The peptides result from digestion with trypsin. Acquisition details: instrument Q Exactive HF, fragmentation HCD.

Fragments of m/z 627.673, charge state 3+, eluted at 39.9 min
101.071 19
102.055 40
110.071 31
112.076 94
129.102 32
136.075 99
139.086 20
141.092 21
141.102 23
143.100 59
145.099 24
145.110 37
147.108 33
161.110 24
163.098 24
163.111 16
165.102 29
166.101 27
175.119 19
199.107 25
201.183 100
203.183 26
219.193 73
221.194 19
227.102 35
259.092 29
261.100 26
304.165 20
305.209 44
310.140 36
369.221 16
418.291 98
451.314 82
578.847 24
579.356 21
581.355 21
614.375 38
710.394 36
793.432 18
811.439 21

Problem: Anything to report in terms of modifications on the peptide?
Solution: Yes, this peptide has an iTRAQ 8-plex tag on the N-terminus and an iTRAQ 8-plex tag on K10.

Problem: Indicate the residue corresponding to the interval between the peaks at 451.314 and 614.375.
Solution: The gap is 163.061, which matches tyrosine (Y), residue mass 163.063.

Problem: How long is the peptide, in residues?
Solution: Residue count: 10.

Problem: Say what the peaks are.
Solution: 451.314: y1 +K(itraq8); 614.375: y2 +Y; 418.291: b1 +(itraq8)-I; 581.355: b2 +Y; 710.394: b3 +E; 811.439: b4 +T; 793.432: b4-H2O; 102.055: E immonium; 136.075: Y immonium; 305.209: cleaved tag

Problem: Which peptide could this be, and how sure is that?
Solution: (itraq8)-IYETPETEYK(itraq8) - confident

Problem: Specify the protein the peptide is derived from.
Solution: Small ribosomal subunit protein uS3 (RpS3, Q06559), residues 220 to 229 (not unique: other genes encoding it, 1).

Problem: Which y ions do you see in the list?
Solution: y1 and y2.